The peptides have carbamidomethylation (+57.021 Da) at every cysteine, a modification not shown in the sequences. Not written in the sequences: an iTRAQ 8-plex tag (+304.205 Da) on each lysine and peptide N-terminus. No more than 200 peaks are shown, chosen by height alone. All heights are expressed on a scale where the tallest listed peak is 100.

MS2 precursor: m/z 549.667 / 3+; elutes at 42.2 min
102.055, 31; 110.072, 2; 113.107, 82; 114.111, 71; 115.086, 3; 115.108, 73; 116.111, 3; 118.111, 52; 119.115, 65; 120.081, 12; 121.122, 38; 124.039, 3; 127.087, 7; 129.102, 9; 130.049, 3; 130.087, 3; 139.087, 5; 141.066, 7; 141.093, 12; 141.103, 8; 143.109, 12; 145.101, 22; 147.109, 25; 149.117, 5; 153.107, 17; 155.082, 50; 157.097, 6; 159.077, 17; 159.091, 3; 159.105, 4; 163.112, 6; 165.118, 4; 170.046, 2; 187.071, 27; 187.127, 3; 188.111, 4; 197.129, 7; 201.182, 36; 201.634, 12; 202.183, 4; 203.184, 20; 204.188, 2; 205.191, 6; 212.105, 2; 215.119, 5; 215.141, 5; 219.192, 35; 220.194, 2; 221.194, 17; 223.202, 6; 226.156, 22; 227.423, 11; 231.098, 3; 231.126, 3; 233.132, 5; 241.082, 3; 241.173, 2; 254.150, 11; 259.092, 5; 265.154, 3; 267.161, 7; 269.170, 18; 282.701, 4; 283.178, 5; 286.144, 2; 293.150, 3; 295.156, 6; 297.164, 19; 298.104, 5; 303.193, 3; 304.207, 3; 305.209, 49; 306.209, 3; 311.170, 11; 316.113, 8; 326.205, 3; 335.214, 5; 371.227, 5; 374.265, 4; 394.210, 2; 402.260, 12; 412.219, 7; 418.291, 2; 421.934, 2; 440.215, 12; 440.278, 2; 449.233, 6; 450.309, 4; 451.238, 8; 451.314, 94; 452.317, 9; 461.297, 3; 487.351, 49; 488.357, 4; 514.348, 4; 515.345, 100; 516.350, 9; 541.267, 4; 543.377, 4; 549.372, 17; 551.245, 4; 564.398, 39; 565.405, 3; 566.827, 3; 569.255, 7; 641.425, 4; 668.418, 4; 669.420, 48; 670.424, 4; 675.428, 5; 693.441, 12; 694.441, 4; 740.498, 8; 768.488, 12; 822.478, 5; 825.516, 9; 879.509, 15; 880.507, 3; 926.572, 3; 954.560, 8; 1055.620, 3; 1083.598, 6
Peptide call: PLPGVGEELK
Estimated probability: 99%
Modified residues: only the fixed ones; Chemical formula: C61[13C]14H127N17[15N]2O21; Explained intensity: 59%; Cleavages seen: 8 of 9; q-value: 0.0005; Protein: Adenosylhomocysteinase like 1 (AHCYL1, A0A452FSG9); Position in protein: 8-17; Organism: Capra hircus; Cleavage: one end was not made by the enzyme
What each peak is: 102.06 imm. E; 113.11 reporter ion; 114.11 reporter ion; 115.11 reporter ion; 116.11 reporter ion; 118.11 reporter ion; 119.12 reporter ion; 121.12 reporter ion; 254.15 internal PGV; 282.70 y(2)++; 298.10 internal GEE-H2O; 305.21 intact tag; 306.21 intact tag isotope; 311.17 internal PGVG; 316.11 internal GEE; 374.27 a(1); 402.26 b(1); 451.31 y(1); 452.32 y(1) isotope; 487.35 a(2); 488.36 a(2) isotope; 515.35 b(2); 516.35 b(2) isotope; 564.40 y(2); 565.41 y(2) isotope; 566.83 y(8)++; 569.26 internal PGVGEE; 641.43 a(4); 669.42 b(4); 670.42 b(4) isotope; 675.43 y(3)-H2O; 693.44 y(3); 694.44 y(3) isotope; 740.50 a(5); 768.49 b(5); 822.48 y(4); 825.52 b(6); 879.51 y(5); 880.51 y(5) isotope; 954.56 b(7); 1083.60 b(8)

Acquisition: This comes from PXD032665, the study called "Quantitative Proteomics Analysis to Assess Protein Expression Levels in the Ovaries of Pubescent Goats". The sample derives from Capra hircus. Sample details: strain: Anhui white goat; material: ovary; itraq mix: prepubertal and pubertal ovaries. Digestion of the proteins employed trypsin. The instrument used was Q Exactive HF.